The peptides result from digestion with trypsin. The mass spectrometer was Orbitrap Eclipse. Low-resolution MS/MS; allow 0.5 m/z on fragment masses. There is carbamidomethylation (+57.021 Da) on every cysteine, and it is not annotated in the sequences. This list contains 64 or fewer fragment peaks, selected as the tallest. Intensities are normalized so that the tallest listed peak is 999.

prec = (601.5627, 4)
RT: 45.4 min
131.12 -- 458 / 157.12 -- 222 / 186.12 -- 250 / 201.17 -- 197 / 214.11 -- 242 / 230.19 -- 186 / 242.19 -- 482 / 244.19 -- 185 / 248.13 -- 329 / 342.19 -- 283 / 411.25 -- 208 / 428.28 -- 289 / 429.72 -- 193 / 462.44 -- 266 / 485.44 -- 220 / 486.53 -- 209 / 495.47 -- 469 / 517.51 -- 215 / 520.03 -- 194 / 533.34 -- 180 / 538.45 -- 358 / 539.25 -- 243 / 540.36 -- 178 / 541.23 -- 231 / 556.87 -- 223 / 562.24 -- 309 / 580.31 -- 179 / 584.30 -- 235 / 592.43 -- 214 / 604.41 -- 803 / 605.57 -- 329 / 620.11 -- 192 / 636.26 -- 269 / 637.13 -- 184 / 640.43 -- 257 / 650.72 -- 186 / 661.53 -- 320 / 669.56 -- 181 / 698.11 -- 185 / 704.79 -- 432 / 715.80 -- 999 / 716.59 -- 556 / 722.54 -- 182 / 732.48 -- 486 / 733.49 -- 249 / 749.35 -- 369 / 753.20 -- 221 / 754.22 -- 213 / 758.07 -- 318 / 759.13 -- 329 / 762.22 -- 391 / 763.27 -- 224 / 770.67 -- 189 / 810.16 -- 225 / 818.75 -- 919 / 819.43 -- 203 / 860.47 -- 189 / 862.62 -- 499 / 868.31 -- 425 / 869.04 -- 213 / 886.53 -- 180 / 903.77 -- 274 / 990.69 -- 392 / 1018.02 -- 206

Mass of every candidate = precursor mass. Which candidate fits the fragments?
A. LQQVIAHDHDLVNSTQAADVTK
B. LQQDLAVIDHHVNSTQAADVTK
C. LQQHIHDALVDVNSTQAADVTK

Option: B; peptide: LQQDLAVIDHHVNSTQAADVTK. Per candidate, the matched b and y ions number 12 for A, 18 for B and 11 for C.

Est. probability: 99%
Fragment matches: y2 (248.13), y4 (462.44), y5 (533.34), y6 (604.41), y7 (732.48), y13^2 (704.79), y14^2 (762.22), y15^2 (818.75), y16^2 (868.31), y17^2 (903.77), b2 (242.19), b4 (485.44), b6 (669.56), b13^3 (495.47), y2-H2O (230.19), b5-H2O (580.31), a2 (214.11), a3 (342.19), y12^2 or b11^2 (636.26), y6 isotope (605.57), y7 isotope (733.49)